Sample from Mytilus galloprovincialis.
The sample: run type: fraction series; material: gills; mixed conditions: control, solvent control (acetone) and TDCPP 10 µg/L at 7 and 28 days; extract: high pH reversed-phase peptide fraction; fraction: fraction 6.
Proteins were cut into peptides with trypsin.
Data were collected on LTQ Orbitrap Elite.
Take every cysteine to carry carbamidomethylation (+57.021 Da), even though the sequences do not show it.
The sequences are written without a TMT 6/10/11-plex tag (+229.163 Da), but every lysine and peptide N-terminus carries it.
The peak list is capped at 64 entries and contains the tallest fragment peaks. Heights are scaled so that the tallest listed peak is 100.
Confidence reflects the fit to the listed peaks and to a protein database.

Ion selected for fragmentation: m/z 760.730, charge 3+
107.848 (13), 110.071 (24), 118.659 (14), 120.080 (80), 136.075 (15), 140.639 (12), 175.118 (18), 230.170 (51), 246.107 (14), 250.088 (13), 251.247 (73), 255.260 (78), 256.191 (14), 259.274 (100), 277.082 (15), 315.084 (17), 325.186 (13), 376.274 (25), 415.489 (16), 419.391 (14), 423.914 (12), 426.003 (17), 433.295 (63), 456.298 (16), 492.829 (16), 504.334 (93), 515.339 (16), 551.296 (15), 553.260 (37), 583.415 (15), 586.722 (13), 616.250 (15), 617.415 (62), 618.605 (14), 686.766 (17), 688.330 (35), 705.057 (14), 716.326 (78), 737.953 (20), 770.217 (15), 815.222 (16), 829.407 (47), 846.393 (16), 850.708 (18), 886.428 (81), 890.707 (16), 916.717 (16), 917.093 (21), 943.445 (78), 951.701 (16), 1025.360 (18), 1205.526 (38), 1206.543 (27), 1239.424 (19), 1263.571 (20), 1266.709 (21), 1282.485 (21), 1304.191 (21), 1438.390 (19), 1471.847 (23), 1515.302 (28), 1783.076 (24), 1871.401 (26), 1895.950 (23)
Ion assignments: 120.080 immonium F, 136.075 immonium Y, 230.170 whole tag, 246.107 internal GTS, 376.274 y1, 433.295 y2, 504.334 y3, 553.260 b2, 617.415 y4, 688.330 a3, 716.326 b3, 829.407 b4, 886.428 b5, 943.445 b6
What it could be:
1. YCYLGGFDGTSNVLAGK: confident
Formula: C97[13C]8H160N22[15N]2O30S | Calculated monoisotopic mass: 2279.1662 Da | Bond coverage: 9 of 16 | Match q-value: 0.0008 | Protein: Nicotinate phosphoribosyltransferase (MGAL_10B028760, A0A8B6D3L1) | Measured neutral mass: 2279.168 Da | Order not fixed by the main ion series: Y1-C2, F7-V13